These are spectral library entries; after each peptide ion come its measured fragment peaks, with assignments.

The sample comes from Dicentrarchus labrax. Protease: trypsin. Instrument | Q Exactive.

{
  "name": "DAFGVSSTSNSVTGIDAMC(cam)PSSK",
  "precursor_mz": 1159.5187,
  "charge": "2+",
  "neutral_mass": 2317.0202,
  "ions": {"175.119": 8.9, "196.768": 7.4, "205.097": [9.2, "FG internal"], "208.736": 6.3, "213.360": 5.6, "234.145": [13.5, "y2"], "239.893": 7.4, "241.118": 7.4, "244.129": [7.4, "GVS internal"], "258.473": 5.7, "272.123": [8.5, "PSS internal"], "283.347": 8.2, "304.129": 27.3, "316.130": [6.5, "b3-H2O"], "321.175": [8.0, "y3"], "334.139": [17.0, "b3"], "337.186": 6.4, "373.185": 9.9, "382.208": 7.0, "391.161": [63.2, "b4"], "400.220": [10.6, "y4-H2O"], "418.229": [100.0, "y4"], "433.171": 7.3, "445.208": 9.8, "462.232": [15.0, "a5"], "490.229": [13.1, "b5"], "530.191": 6.9, "547.211": 6.3, "548.195": 7.1, "578.260": [61.0, "y5"], "600.262": 8.3, "709.299": [20.3, "y6"], "717.310": 7.0, "780.337": [36.9, "y7"], "787.083": 7.9, "895.362": [45.4, "y8"], "1008.446": [13.2, "y9"], "1065.472": [40.0, "y10"], "1133.120": 7.3, "1166.517": [65.8, "y11"], "1253.757": 77.1, "1265.590": [16.3, "y12"], "1352.622": [12.7, "y13"], "1466.661": [10.7, "y14"], "1553.694": [20.1, "y15"], "1590.634": 10.2, "1654.730": [19.6, "y16"], "1741.765": [12.7, "y17"], "1770.988": 8.9, "1828.803": [25.7, "y18"], "2160.960": 7.8}
}
Estimated probability: 99%

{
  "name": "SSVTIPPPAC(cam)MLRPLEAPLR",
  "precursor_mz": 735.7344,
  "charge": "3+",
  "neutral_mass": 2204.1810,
  "ions": {"159.113": 1.7, "169.133": 1.9, "175.071": [6.5, "b2"], "175.119": [6.1, "y1"], "183.113": [6.1, "VT-H2O internal"], "187.144": 3.1, "195.113": [1.5, "PP internal"], "197.128": 1.6, "201.123": [3.4, "VT internal"], "228.134": 1.1, "243.134": [1.1, "LE internal"], "252.134": 1.1, "256.129": [7.6, "b3-H2O"], "270.145": [5.8, "SVT-H2O internal"], "274.139": [3.1, "b3"], "288.155": [1.0, "SVT internal"], "296.197": 1.0, "312.154": 1.1, "324.192": 1.1, "335.171": 1.7, "339.166": 5.4, "342.202": 1.6, "353.181": 3.3, "357.176": [37.7, "b4-H2O"], "368.228": [1.6, "y3-NH3"], "371.192": 1.4, "375.187": [9.9, "b4"], "385.255": [1.2, "y3"], "425.238": 1.6, "434.239": 1.2, "442.265": 2.3, "443.246": 1.2, "452.250": 5.9, "456.292": [12.4, "y4"], "460.277": [1.6, "a5"], "470.261": [8.2, "b5-H2O"], "488.271": [1.3, "b5"], "508.611": 1.1, "540.962": 4.2, "573.312": 3.7, "762.412": [6.2, "y13++"], "781.419": 1.4, "795.471": [5.0, "y7"], "802.424": [4.6, "b15-NH3++"], "802.927": [5.2, "b15-NH3++ 13C"], "810.938": [8.6, "b15++"], "813.959": 2.4, "829.447": 1.4, "838.453": 1.1, "850.459": [1.0, "b9"], "850.952": [7.1, "y15-NH3++"], "859.465": [100.0, "y15++"], "916.007": [4.4, "y16++"], "923.457": 1.7, "966.529": [5.3, "y17++"], "1262.638": 6.0, "1506.792": [2.2, "y13-NH3"], "1515.811": 1.4, "1543.806": 1.7, "1544.819": 1.8, "1561.827": 1.1}
}
Estimated probability: 99%